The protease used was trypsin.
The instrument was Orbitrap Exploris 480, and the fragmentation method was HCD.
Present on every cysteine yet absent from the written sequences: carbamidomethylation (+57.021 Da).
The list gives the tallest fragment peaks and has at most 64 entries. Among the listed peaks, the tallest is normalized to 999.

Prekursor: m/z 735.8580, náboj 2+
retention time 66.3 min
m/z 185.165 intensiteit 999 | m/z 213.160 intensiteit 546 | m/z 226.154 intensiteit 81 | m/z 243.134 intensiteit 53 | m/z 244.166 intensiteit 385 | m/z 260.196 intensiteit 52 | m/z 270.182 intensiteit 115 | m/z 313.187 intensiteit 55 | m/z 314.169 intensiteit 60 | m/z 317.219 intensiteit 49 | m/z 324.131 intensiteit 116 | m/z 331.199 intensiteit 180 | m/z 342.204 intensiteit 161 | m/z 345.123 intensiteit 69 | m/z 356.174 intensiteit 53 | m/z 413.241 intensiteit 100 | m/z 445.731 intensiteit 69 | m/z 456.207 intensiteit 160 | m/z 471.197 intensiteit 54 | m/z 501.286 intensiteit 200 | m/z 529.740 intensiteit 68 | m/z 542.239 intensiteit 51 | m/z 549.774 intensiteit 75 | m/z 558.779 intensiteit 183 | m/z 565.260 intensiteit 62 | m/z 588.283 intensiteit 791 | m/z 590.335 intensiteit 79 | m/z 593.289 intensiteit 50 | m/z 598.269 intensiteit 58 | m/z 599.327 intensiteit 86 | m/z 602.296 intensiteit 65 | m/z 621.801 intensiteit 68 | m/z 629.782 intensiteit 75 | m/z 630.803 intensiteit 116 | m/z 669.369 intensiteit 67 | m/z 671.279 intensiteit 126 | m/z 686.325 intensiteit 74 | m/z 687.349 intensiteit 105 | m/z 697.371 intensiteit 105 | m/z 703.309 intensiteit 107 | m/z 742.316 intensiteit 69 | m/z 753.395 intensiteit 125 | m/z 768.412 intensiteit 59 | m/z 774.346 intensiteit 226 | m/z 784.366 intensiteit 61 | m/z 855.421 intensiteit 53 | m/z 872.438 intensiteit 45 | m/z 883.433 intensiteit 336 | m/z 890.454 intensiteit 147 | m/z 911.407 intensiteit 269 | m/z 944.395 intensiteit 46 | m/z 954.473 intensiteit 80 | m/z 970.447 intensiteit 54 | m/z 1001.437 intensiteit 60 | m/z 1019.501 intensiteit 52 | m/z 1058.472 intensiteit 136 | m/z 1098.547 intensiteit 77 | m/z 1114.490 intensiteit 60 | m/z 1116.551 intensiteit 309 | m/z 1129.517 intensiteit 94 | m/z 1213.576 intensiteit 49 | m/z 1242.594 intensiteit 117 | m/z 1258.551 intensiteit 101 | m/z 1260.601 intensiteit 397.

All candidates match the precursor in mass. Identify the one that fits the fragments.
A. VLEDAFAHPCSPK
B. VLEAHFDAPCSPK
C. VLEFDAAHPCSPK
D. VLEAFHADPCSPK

Answer: D
b and y ions with a match: 11 for A, 16 for B, 11 for C and 20 for D.

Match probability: 99%
Peak assignments:
- 185.165: a2
- 213.160: b2
- 226.154: y2-H2O
- 243.134: internal LE
- 244.166: y2
- 313.187: y3-H2O
- 314.169: y3-NH3
- 324.131: internal HAD
- 331.199: y3
- 342.204: b3
- 345.123: internal PCS
- 356.174: internal AFH
- 413.241: b4
- 456.207: y8^2
- 471.197: internal FHAD
- 529.740: y9^2
- 565.260: y10^2
- 588.283: y5
- 629.782: y11^2
- 669.369: a6
- 686.325: y12^2
- 697.371: b6
- 703.309: y6
- 768.412: b7
- 774.346: y7
- 883.433: b8
- 911.407: y8
- 1058.472: y9
- 1129.517: y10
- 1258.551: y11